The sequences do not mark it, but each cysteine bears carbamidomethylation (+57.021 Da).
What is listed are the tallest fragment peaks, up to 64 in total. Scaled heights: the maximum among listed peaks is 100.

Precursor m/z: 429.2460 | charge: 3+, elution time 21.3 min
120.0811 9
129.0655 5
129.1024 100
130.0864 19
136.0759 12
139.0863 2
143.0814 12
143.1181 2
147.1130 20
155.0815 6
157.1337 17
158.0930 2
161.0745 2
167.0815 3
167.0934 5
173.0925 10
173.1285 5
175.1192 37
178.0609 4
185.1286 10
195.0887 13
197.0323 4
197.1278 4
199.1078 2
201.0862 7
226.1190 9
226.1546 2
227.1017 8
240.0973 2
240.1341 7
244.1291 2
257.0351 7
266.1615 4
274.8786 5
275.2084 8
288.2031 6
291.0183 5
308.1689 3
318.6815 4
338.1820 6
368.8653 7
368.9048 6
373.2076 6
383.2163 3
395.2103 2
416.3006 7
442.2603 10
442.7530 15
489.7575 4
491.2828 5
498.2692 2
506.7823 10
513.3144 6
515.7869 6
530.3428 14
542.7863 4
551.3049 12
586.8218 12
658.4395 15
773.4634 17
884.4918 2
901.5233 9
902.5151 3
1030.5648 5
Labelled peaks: [(175.1192, "y_1+"), (288.2031, "y_2+"), (416.3006, "y_3+"), (530.3428, "y_4+"), (658.4395, "y_5+"), (773.4634, "y_6+"), (901.5233, "y_7+"), (1030.5648, "y_8+"), (515.7869, "y_8++"), (551.3049, "y_9++"), (586.8218, "y_10++"), (185.1286, "b_2+"), (158.0930, "y_1-NH3+"), (513.3144, "y_4-NH3+"), (884.4918, "y_7-NH3+"), (442.2603, "y_7-H2O++"), (442.7530, "y_7-NH3++"), (506.7823, "y_8-H2O++"), (542.7863, "y_9-NH3++"), (157.1337, "a_2+")]
Best match: LAAEQDKNKIR
P(correct): 99%
Modified residues: none | Calculated mass: 1284.7150 Da | Mass error: +0.9 ppm | Share of listed intensity explained: 38% | Bond coverage: 10 of 10 | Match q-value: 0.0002 | From protein: Phosphoglycerate mutase family protein (TDE_2605, Q73JH0) | Protein positions: 42-52 | Organism: Treponema denticola | Neutral mass: 1284.716 Da

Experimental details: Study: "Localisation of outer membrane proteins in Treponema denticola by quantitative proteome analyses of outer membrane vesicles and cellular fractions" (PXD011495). The sample was taken from Treponema denticola ATCC 35405. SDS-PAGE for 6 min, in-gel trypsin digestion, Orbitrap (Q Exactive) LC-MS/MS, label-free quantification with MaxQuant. Conditions of this sample: strain: ATCC 35405. Peptides were generated by digestion with trypsin. The data come from Q Exactive.